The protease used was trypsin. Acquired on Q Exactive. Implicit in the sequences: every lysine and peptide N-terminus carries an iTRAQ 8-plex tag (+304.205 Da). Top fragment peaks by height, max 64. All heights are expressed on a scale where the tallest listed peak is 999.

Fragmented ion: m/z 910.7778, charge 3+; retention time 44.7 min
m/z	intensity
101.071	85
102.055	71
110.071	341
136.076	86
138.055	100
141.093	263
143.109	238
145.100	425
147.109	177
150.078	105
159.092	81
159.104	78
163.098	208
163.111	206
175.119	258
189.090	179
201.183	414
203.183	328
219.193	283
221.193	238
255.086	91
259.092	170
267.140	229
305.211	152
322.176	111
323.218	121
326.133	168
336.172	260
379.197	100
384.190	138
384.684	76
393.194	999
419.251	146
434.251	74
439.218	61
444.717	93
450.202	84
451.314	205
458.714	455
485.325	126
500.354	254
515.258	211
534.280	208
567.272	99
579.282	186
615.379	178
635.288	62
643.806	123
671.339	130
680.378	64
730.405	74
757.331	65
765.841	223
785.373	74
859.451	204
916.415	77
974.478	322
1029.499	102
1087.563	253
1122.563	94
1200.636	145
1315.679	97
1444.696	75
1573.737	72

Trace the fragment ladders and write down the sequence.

The neutral mass is 2729.312 Da for the 3+ precursor at m/z 910.7778.

The y-ion series, read from the C-terminus, with a start of 19.018 (water plus a proton):
y1 175.119: +156.101 = R
y? 500.354: +325.235 = a gap, left open
y? 615.379: +115.025 = D
y? 730.405: +115.026 = D
y? 859.451: +129.046 = E
y? 974.478: +115.027 = D
y? 1087.563: +113.085 = L/I
y? 1200.636: +113.073 = L/I
y? 1315.679: +115.043 = D
The last y ion falls 1414.64 short of MH+, which corresponds to a gap, left open

b series, N-terminal end first, starting from the mass of a proton (1.007):
b1 419.251: +418.244 = N with the terminal +304.21
b2 534.280: +115.029 = tentatively D
b3 671.339: +137.059 = H
b4 785.373: +114.034 = N
b5 916.415: +131.042 = M
b6 1029.499: +113.084 = L/I

Across the two ladders, b 1029.499 to the complement of y 1315.679: 386.15 = a gap, left open

These steps get as far as N[115.029]HNML[386.15]DLLDEDD[325.235]R, leaving the gaps open. L stands for leucine or isoleucine, which have the same mass.

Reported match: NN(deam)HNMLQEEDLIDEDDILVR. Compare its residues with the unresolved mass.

115.029: N(deam), 115.027 by calculation
386.15: QEE, 386.144 by calculation
325.235: ILV, 325.237 by calculation
Calculated mass 2729.312 Da; observed 2729.312 Da.

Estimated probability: 0.95
Competing matches: N(deam)NHNMLQEEDLIDEDDILVR (prob. 0.05)
Annotation (best match):
mz,ion
101.071,immonium Q
102.055,immonium E
110.071,immonium H
175.119,y1+
259.092,internal EE
305.211,tag ion
336.172,b3++
384.190,b4-H2O++
384.684,b4-NH3++
393.194,b4++
419.251,b1+
450.202,b5-NH3++
458.714,b5++
500.354,y4+
515.258,b6++
534.280,b2+
579.282,b7++
615.379,y5+
635.288,b8-NH3++
643.806,b8++
671.339,b3+
730.405,y6+
757.331,b10-NH3++
765.841,b10++
785.373,b4+
859.451,y7+
916.415,b5+
974.478,y8+
1029.499,b6+
1087.563,y9+
1200.636,y10+
1315.679,y11+
1444.696,y12+
1573.737,y13+